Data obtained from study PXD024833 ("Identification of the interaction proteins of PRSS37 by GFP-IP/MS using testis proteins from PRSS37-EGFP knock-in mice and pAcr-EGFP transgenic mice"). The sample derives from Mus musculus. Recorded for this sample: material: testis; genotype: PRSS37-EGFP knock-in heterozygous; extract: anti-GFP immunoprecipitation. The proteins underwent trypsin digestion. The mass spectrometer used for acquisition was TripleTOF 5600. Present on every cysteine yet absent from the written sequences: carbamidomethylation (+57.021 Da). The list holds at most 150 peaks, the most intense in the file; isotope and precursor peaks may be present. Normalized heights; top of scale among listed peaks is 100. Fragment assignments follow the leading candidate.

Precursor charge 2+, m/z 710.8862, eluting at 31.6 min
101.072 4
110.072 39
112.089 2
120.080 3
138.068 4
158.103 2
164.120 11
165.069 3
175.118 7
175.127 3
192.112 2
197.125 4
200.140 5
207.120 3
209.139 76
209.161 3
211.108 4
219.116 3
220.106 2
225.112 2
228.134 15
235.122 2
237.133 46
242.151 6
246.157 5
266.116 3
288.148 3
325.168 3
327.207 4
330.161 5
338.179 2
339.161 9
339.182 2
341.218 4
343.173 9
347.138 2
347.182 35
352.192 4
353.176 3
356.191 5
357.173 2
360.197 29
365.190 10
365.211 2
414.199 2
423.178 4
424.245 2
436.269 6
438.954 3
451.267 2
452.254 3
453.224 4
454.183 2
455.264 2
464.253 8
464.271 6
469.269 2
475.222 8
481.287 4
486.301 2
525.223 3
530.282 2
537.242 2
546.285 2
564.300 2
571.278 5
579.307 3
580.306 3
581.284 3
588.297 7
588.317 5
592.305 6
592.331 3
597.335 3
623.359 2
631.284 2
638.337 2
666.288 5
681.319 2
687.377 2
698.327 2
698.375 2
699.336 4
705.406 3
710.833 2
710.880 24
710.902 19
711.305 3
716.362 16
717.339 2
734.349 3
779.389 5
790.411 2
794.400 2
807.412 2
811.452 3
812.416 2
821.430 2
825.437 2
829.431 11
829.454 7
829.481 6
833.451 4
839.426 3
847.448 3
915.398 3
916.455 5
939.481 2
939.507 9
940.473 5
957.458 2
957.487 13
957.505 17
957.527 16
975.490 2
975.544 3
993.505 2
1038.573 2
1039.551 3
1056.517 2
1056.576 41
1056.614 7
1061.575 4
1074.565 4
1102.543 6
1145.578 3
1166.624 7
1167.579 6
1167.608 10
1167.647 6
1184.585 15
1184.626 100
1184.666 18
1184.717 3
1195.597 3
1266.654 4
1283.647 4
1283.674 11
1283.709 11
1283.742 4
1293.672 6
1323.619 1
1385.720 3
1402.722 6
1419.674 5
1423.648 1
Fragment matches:
  175.118 y1 +R
  246.157 y2 +A
  360.197 y3 +N
  475.222 y4 +D
  588.317 y5 +L
  716.362 y6 +Q
  829.454 y7 +L
  957.505 y8 +Q
  1056.576 y9 +V
  1184.626 y10 +Q
  1283.709 y11 +V
  237.133 b2 +HV
  365.190 b3 +Q
  464.253 b4 +V
  592.331 b5 +Q
  705.406 b6 +L
  833.451 b7 +Q
  1061.575 b9 +LD
  343.173 y3-NH3
  571.278 y5-NH3
  699.336 y6-NH3
  811.452 y7-H2O
  812.416 y7-NH3
  939.507 y8-H2O
  940.473 y8-NH3
  1038.573 y9-H2O
  1039.551 y9-NH3
  1166.624 y10-H2O
  1167.608 y10-NH3
  1266.654 y11-NH3
  347.182 b3-H2O
  687.377 b6-H2O
  579.307 b10-H2O++
  209.139 a2
  710.880 precursor++
  200.140 int(VQ-CO)
  228.134 int(VQ)
  341.218 int(VQL)
  356.191 int(QVQ)
  357.173 int(QLD)
  414.199 int(LDNA)
  101.072 Imm-Q
  110.072 Imm-H
Likeliest peptide: HVQVQLQLDNAR [0.99]
Precursor mass error: -0.3 ppm | Intensity explained: 59% | Cleavages seen: 11 of 11 | Source protein: Kinesin-like protein KIF15 (Kif15, Q6P9L6) | Residues: 839-850 | Protein's organism: Mus musculus | Measured neutral mass: 1419.758 Da | Order not shown by the fragments: none